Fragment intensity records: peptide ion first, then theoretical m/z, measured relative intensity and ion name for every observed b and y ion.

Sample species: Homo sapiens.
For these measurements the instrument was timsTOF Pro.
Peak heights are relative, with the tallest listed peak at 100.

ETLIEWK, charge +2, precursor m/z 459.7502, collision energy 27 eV
333.192,44 [y2]
462.235,97 [y3]
575.319,100 [y4]
688.403,36 [y5]
789.451,58 [y6]

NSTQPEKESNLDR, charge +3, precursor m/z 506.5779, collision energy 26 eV
290.146,59 [y2]
403.230,35 [y3]
431.188,4 [b4]
431.225,25 [y7^2]
495.746,30 [y8^2]
517.273,16 [y4]
544.273,100 [y9^2]
604.305,37 [y5]
608.302,36 [y10^2]
614.794,26 [b11^2]
658.826,29 [y11^2]
702.342,10 [y12^2]
733.348,20 [y6]
861.442,31 [y7]
990.485,10 [y8]
1087.538,18 [y9]

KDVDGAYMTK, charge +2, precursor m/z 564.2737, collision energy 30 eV
244.129,77 [b2]
248.160,96 [y2]
343.198,100 [b3]
379.201,51 [y3]
542.264,53 [y4]
586.283,38 [b6]
670.323,90 [y6]
749.346,30 [b7]
785.350,32 [y7]
880.387,44 [b8]
884.418,97 [y8]
981.435,33 [b9]
999.445,11 [y9]

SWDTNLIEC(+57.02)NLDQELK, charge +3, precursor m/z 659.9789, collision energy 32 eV
274.119,45 [b2]
389.146,38 [b3]
389.239,40 [y3]
430.230,52 [y7^2]
490.193,9 [b4]
510.245,31 [y8^2]
517.298,50 [y4]
574.766,37 [y9^2]
604.236,30 [b5]
631.308,15 [y10^2]
632.325,100 [y5]
687.850,10 [y11^2]
717.320,32 [b6]
745.409,70 [y6]
830.404,22 [b7]
859.452,82 [y7]
959.447,38 [b8]
1019.483,43 [y8]
1148.525,22 [y9]

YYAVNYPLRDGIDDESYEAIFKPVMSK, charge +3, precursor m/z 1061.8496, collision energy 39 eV
327.134,61 [b2]
365.185,100 [y3]
398.171,50 [b3]
497.239,41 [b4]
510.799,97 [y9^2]
561.307,47 [y5]
628.309,9 [b10^2]
689.401,78 [y6]
828.389,85 [b14^2]
836.470,88 [y7]
984.483,58 [b8]
1020.591,57 [y9]
1082.479,66 [b18^2]

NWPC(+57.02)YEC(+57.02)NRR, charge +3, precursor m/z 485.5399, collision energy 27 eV
301.130,28 [b2]
445.263,27 [y3]
529.219,32 [y7^2]
577.745,100 [y8^2]
670.785,35 [y9^2]
734.336,35 [y5]
897.400,26 [y6]
1057.430,4 [y7]

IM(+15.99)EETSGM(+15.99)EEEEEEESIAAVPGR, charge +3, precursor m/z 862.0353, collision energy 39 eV
329.193,63 [y3]
390.169,36 [b3]
428.262,50 [y4]
499.299,77 [y5]
519.212,37 [b4]
570.336,100 [y6]
620.260,8 [b5]
683.420,49 [y7]
707.292,11 [b6]
770.452,54 [y8]
899.495,48 [y9]
911.349,37 [b8]
982.923,38 [y18^2]
1028.537,30 [y10]
1040.391,47 [b9]
1157.580,33 [y11]
1169.434,35 [b10]
1286.622,32 [y12]
1298.476,30 [b11]
1427.519,21 [b12]
1556.562,12 [b13]